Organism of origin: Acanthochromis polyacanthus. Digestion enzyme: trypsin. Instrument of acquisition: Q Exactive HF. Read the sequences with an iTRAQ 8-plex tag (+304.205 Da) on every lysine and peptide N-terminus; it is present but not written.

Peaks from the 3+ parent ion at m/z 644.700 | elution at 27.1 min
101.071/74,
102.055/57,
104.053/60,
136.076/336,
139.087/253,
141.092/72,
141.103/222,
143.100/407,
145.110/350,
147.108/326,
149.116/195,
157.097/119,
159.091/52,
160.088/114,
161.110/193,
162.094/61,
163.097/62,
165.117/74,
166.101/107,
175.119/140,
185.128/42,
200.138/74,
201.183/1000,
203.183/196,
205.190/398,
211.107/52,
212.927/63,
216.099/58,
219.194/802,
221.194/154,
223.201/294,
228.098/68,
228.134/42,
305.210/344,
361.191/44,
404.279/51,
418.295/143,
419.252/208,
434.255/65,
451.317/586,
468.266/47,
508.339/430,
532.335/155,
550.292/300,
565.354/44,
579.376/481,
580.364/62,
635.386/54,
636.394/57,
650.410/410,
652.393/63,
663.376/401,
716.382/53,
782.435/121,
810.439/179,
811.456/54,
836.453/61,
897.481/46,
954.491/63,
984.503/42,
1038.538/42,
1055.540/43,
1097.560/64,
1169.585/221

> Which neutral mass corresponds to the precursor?
1931.078 Da, which is the difference m/z − 1.00728 multiplied by 3.

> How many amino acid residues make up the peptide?
The peptide has 13 residues.

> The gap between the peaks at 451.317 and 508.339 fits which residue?
That is a gap of 57.022, so it matches glycine (G) (residue mass 57.021).

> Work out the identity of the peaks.
y1 451.317, y2 508.339, y3 579.376, y4 650.410, b1 419.252, b2 550.292, b3 663.376, b4 810.439, b5 897.481, b6 954.491, b7 1055.540, b8 1169.585, b7-NH3 1038.538, a3 635.386, immonium M 104.053, whole tag 305.210

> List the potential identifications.
* NMLFSGTNIAAGK, probability 0.99

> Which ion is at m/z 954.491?
Peak at m/z 954.491, assigned b6: the first 6 residues (NMLFSG), charge 1+.

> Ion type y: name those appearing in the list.
y1, y2, y3 and y4.